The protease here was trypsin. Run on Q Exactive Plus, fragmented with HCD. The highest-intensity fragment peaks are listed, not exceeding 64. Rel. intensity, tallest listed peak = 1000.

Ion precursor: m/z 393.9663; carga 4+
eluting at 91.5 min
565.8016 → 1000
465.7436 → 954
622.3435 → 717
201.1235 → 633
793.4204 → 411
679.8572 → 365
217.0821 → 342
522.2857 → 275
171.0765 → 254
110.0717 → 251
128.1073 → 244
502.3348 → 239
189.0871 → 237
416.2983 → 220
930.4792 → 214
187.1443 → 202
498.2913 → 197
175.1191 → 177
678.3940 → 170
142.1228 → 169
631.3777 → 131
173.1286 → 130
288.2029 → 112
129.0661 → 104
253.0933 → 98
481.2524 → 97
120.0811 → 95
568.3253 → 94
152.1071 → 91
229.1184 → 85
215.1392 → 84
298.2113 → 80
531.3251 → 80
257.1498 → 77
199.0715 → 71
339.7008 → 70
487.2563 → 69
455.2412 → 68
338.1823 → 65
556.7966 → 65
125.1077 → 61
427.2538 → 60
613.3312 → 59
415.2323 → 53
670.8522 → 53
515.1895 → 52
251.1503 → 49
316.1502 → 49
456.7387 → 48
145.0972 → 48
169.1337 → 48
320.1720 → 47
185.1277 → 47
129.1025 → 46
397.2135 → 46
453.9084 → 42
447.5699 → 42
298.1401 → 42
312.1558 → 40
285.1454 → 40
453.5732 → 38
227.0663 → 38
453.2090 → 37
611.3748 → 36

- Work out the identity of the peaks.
  175.12 -> y1; 288.20 -> y2; 416.30 -> y3; 531.33 -> y4; 678.39 -> y5; 339.70 -> y5^2+; 793.42 -> y6; 397.21 -> y6^2+; 930.48 -> y7; 465.74 -> y7^2+; 522.29 -> y8^2+; 565.80 -> y9^2+; 622.34 -> y10^2+; 415.23 -> y10^3+; 679.86 -> y11^2+; 453.57 -> y11^3+; 487.26 -> y12^3+; 215.14 -> b2; 456.74 -> y7-H2O^2+; 556.80 -> y9-H2O^2+; 670.85 -> y11-H2O^2+; 312.16 -> b3-H2O; 187.14 -> a2; 173.13 -> int. LS-CO; 189.09 -> int. TD-CO; 199.07 -> int. TD-H2O; 201.12 -> int. LS; 217.08 -> int. TD; 229.12 -> int. DL; 251.15 -> int. IH; 253.09 -> int. HD; 298.14 -> int. DLS-H2O; 316.15 -> int. DLS; 320.17 -> int. SIH-H2O; 338.18 -> int. SIH; 453.21 -> int. SIHD; 515.19 -> int. HDFD; 110.07 -> imm. H; 120.08 -> imm. F; 453.91 -> y11^3+ isotope

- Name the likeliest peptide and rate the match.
  1) LTDLSIHDFDKLR (prob. 0.99)

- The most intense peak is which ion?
  The annotation at m/z 565.8016 is y9^2+, which stands for the last 9 residues (SIHDFDKLR), charge 2+.

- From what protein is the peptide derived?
  Nicalin (CG4972, Q8MZ34), residues 81 to 93; it is shared, with other genes numbering 1.

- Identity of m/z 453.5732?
  At m/z 453.5732: y11^3+, corresponding to the last 11 residues (DLSIHDFDKLR), charge 3+.